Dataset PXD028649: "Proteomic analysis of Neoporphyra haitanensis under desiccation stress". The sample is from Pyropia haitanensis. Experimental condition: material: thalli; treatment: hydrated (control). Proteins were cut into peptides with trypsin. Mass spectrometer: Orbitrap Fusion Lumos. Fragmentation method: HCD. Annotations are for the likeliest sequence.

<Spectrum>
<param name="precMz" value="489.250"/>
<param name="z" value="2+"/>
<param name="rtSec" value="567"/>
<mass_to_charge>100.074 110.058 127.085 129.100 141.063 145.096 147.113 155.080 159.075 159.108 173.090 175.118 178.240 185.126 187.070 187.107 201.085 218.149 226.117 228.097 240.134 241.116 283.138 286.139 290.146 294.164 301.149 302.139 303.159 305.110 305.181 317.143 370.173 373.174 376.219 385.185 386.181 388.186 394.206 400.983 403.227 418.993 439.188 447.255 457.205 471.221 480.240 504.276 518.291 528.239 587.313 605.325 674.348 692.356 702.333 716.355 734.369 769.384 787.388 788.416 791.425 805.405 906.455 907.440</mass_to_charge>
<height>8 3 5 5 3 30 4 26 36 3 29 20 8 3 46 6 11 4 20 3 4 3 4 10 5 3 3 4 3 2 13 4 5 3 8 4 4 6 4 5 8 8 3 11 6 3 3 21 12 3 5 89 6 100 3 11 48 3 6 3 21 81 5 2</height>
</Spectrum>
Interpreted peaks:
| m/z | ion |
|---|---|
| 145.096 | a2+ |
| 155.080 | b2-H2O+ |
| 173.090 | b2+ |
| 175.118 | y1+ |
| 201.085 | AE internal |
| 226.117 | b3-H2O+ |
| 290.146 | y2+ |
| 294.164 | y5-H2O++ |
| 373.174 | b4+ |
| 394.206 | y7-H2O++ |
| 403.227 | y3+ |
| 480.240 | p-H2O++ |
| 504.276 | y4+ |
| 587.313 | y5-H2O+ |
| 605.325 | y5+ |
| 716.355 | y6-H2O+ |
| 734.369 | y6+ |
| 787.388 | y7-H2O+ |
| 805.405 | y7+ |
| 906.455 | y8+ |
Possible sequences: {"ATAETTLDR": 0.99}
Theoretical neutral mass: 976.4825 Da | Matched intensity: 51% | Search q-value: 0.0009 | Precursor neutral mass: 976.485 Da